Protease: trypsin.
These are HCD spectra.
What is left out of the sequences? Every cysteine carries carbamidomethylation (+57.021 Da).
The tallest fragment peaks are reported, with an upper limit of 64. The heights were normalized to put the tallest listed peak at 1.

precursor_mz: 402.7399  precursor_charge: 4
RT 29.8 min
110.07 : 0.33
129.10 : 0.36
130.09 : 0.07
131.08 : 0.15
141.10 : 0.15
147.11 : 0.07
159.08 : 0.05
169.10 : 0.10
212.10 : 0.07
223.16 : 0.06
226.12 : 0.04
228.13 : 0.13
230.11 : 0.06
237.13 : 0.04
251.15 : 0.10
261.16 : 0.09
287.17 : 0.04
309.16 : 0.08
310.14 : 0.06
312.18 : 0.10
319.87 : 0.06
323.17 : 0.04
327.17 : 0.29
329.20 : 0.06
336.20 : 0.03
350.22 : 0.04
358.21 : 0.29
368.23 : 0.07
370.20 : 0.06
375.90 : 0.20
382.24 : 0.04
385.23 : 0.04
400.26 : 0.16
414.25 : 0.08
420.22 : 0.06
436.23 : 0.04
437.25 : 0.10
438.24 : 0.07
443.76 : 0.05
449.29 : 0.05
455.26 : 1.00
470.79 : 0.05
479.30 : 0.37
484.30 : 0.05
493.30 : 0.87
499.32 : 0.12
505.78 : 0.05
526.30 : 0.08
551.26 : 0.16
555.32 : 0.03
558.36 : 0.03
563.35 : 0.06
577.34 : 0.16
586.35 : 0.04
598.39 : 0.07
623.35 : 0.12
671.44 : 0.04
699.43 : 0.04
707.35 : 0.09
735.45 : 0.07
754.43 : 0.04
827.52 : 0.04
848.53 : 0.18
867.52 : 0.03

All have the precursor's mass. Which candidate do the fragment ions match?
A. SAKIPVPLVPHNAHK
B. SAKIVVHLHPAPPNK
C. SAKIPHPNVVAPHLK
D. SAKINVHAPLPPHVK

Answer: B (SAKIVVHLHPAPPNK).

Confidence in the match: 99%
Assignments:
mz,ion
110.07,immonium H
129.10,y1-18
130.09,y1-17
131.08,y2^2
141.10,internal-PA-28
147.11,y1
159.08,b2
169.10,internal-PA
212.10,internal-PN
223.16,internal-HL-28
228.13,y4^2
237.13,internal-VH
251.15,internal-HL
261.16,y2
287.17,b3
309.16,internal-PPN
312.18,y6^2
329.20,b9^3
336.20,internal-VVH
350.22,internal-VHL
358.21,y3
368.23,b7^2
382.24,b4-18
385.23,b11^3
400.26,b4
437.25,y8^2
438.24,y4-17
449.29,internal-IVVH
455.26,y4
484.30,b9-18^2
493.30,b9^2
499.32,b5
505.78,y9^2
526.30,y5
555.32,y10^2
577.34,b11^2
598.39,b6
623.35,y6
735.45,b7
848.53,b8